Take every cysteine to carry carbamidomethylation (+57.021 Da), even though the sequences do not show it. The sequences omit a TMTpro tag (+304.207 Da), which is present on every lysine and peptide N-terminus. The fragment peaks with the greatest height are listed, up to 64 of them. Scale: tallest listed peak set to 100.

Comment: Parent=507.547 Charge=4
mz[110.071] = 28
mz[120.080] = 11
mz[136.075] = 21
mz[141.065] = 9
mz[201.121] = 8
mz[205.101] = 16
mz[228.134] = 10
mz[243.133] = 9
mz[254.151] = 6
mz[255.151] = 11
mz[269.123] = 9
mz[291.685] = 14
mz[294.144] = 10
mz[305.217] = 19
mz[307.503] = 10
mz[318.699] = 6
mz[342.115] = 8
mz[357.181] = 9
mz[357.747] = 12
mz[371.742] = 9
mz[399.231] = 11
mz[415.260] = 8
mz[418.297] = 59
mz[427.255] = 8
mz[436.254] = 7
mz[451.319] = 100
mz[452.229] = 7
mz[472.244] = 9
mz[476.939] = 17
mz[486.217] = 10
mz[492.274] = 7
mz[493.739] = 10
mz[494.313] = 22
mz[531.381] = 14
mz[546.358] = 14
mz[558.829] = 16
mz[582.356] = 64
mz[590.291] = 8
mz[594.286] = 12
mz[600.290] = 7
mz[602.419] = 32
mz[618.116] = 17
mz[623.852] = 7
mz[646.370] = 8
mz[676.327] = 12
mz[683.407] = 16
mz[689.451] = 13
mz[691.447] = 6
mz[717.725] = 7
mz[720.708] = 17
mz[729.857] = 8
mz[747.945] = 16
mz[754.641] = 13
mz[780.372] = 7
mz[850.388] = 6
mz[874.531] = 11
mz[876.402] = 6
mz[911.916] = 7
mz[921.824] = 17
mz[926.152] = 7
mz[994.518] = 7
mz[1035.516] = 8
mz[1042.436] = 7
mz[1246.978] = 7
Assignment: LLASANLEEVTMK
Probability: 99%
Modifications: only the fixed ones | Explained intensity: 37% | Bonds covered: 8 of 12 | Source protein: Protein DEK (DEK, P35659) | Stretches of unproven order: A5-N6, L7-V10
Fragment assignments: y1 = 451.319, y2 = 582.356, b1 = 418.297, b3 = 602.419, y3 = 683.407, b2 = 531.381, y2++ = 291.685, b4 = 689.451, b6 = 874.531, int(NLEE) = 486.217

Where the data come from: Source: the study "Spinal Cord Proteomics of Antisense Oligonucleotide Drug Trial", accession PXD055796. Source species: Homo sapiens. Sample details: run type: fraction series; material: spinal cord tissue; extract: high-pH reversed-phase peptide fraction; fraction: 06. Digestion enzyme: trypsin. The mass spectrometer used was Orbitrap Astral, with HCD as the fragmentation method.